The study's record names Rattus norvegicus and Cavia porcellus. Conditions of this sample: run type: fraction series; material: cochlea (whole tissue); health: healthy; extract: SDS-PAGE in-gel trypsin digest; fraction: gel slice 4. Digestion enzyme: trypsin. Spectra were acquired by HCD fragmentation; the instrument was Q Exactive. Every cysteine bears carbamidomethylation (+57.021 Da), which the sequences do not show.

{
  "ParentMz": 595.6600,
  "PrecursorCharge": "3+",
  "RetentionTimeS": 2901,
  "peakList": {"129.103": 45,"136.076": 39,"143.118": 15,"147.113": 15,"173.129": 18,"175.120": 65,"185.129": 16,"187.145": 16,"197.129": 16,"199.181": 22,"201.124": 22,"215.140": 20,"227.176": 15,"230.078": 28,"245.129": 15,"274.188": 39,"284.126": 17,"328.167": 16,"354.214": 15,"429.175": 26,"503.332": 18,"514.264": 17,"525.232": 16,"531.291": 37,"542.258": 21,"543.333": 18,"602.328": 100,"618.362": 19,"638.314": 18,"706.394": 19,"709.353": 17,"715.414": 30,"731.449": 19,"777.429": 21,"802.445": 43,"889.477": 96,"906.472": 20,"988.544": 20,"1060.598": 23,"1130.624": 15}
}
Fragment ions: 175.120 -> y1 +R; 274.188 -> y2 +V; 531.291 -> y4 +QE; 602.328 -> y5 +A; 715.414 -> y6 +I; 802.445 -> y7 +S; 889.477 -> y8 +S; 988.544 -> y9 +V; 1130.624 -> y11 +AA; 230.078 -> b2 +ND; 429.175 -> b5 +GAA; 542.258 -> b6 +I; 514.264 -> y4-NH3; 525.232 -> b6-NH3; 638.314 -> b7-NH3; 709.353 -> b8-NH3; 173.129 -> int(SI-CO); 185.129 -> int(AI); 199.181 -> int(IL-CO); 201.124 -> int(SI); 227.176 -> int(IL)
Matches:
1. NDGAAILAAVSSIAQEVR 99%
Modified residues: none; Formula: C75H129N23O27; Monoisotopic mass: 1783.9428 Da; Share of listed intensity explained: 64%; Bond coverage: 12 of 17; Species: Cavia porcellus; Residues whose order the peaks leave open: N1-D2, G3-A5, Q15-E16